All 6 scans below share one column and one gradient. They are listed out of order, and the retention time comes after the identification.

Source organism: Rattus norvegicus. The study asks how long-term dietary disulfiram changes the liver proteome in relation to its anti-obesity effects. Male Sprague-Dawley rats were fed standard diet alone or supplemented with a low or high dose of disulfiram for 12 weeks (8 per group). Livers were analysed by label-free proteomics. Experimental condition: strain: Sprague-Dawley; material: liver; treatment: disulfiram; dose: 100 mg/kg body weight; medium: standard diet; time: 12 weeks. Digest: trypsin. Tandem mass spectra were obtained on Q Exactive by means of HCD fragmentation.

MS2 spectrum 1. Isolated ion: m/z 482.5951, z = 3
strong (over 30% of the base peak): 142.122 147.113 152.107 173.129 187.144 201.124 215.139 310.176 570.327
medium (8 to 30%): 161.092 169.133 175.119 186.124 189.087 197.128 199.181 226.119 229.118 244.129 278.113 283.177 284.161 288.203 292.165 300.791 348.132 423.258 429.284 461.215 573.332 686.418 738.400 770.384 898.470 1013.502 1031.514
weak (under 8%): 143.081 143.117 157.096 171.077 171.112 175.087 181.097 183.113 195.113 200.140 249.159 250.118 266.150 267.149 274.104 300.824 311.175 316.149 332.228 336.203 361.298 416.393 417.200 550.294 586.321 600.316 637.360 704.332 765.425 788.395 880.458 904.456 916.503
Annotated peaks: y1 at 147.113, y2 at 310.176, y3 at 423.258, y4 at 570.327, y5 at 788.395, y6 at 916.503, y7 at 1031.514, b2 at 215.139, y2-H2O at 292.165, y7-H2O at 1013.502, b2-H2O at 197.128, b3-H2O at 284.161, a2 at 187.144, int. SID at 316.149, int. TSID at 417.200
Top candidate: LTSIDKW(+31.99)FLYK, fairly high
Eluted at 97.1 min

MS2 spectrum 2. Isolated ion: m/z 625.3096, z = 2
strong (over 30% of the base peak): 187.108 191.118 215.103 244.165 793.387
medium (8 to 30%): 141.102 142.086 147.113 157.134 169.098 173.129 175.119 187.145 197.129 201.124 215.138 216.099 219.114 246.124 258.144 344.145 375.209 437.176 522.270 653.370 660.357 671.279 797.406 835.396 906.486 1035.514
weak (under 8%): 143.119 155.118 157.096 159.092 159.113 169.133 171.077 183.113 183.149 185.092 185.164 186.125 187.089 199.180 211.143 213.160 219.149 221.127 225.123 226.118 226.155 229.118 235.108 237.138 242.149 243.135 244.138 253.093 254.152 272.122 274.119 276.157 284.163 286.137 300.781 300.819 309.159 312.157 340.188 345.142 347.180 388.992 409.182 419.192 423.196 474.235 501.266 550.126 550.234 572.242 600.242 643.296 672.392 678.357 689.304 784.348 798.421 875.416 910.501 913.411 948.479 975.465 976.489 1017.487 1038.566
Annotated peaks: y1 at 147.113, y2 at 244.165, y3 at 375.209, y4 at 522.270, y6 at 678.357, y7 at 793.387, y8 at 906.486, y9 at 1035.514, b2 at 215.103, b3 at 344.145, b8 at 875.416, y2-H2O at 226.155, a2 at 187.108, int. N(+0.98)GV at 272.122, int. IN(+0.98)G at 286.137, int. N(+0.98)GVF at 419.192
Top candidate: DVEIN(+0.98)GVFMPK, high
Eluted at 107.5 min

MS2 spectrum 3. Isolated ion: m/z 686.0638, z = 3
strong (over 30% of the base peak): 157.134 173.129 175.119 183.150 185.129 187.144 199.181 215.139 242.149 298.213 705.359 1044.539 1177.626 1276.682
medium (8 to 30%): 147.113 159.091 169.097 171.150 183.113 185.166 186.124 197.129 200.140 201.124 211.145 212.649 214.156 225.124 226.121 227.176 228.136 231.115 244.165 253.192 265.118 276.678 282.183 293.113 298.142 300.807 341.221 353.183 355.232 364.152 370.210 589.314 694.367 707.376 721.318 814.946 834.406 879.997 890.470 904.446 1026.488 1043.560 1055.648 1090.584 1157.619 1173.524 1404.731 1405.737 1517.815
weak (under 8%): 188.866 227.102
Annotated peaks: y1 at 175.119, y6 at 705.359, y6++ at 353.183, y7 at 890.470, y9 at 1090.584, y10 at 1177.626, y10++ at 589.314, y11 at 1276.682, y12 at 1404.731, y13 at 1517.815, y15++ at 879.997, b2 at 185.129, b3 at 298.213, y3-H2O++ at 186.124, y12-NH3++ at 694.367, y14-NH3++ at 814.946, a2 at 157.134, int. LQV at 341.221, int. LIQ at 355.232, int. QLQ at 370.210, y12 13C at 1405.737
Top candidate: LALIQLQVSSIK(+57.02)SDNITR, fairly high
Eluted at 114.7 min

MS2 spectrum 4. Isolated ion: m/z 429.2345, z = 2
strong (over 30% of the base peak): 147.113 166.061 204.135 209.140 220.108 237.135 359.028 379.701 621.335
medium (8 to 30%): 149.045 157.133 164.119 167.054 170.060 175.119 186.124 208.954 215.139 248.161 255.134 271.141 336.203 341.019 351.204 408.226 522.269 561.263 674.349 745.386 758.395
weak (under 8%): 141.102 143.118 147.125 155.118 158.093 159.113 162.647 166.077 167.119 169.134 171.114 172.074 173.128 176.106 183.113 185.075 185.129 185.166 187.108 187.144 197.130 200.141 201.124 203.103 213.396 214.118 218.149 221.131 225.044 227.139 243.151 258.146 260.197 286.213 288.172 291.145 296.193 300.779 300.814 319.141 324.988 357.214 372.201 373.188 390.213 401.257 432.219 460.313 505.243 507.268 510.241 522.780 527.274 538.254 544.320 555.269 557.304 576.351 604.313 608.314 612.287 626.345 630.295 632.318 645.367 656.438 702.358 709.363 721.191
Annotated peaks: y1 at 147.113, y2 at 204.135, y3 at 351.204, y4 at 408.226, y5 at 522.269, y6 at 621.335, y7 at 758.395, y7++ at 379.701, b2 at 237.135, b3 at 336.203, b5 at 507.268, y2-H2O at 186.124, y2-NH3 at 187.108, y4-H2O at 390.213, y5-NH3 at 505.243, y6-NH3 at 604.313, a2 at 209.140, int. VNG at 271.141, int. NGF at 319.141
Top candidate: VHVNGFGK, high
Eluted at 44.1 min

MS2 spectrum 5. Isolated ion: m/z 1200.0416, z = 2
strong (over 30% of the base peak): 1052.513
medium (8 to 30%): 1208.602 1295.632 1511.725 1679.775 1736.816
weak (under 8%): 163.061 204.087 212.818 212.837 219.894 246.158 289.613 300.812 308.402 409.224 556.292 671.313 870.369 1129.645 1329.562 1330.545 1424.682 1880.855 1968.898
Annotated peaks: y2 at 246.158, y3 at 409.224, y4 at 556.292, y5 at 671.313, y9 at 1052.513, y11 at 1208.602, y12 at 1295.632, y13 at 1424.682, y14 at 1511.725, y16 at 1679.775, y17 at 1736.816, y19 at 1880.855, b11-H2O at 870.369, b16-H2O at 1329.562
Top candidate: ASDSASGSGPASESGVPGQVDFYAR, high
Eluted at 90.0 min

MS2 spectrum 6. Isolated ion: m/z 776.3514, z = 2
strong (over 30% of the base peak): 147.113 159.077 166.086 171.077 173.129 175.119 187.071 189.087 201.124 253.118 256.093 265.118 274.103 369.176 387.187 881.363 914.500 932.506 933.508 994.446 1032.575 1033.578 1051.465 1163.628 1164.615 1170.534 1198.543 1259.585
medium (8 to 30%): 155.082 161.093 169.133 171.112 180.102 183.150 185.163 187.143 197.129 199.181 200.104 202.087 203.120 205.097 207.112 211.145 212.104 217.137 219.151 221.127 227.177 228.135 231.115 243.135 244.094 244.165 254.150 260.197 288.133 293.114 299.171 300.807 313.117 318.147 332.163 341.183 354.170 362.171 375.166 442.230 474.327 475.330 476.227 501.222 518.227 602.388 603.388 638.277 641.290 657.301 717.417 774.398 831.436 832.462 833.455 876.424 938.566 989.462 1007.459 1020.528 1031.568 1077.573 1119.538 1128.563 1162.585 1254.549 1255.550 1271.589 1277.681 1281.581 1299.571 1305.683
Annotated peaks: y1 at 166.086, y2 at 253.118, y3 at 354.170, y11 at 1259.585, b2 at 293.114, b7 at 881.363, b8 at 994.446, b9 at 1051.465, b10 at 1198.543, b11 at 1299.571, b11-H2O at 1281.581, b11-H2O++ at 641.290, a2 at 265.118, a11 at 1271.589
Top candidate: YESDRTELGFTSF, high
Eluted at 105.5 min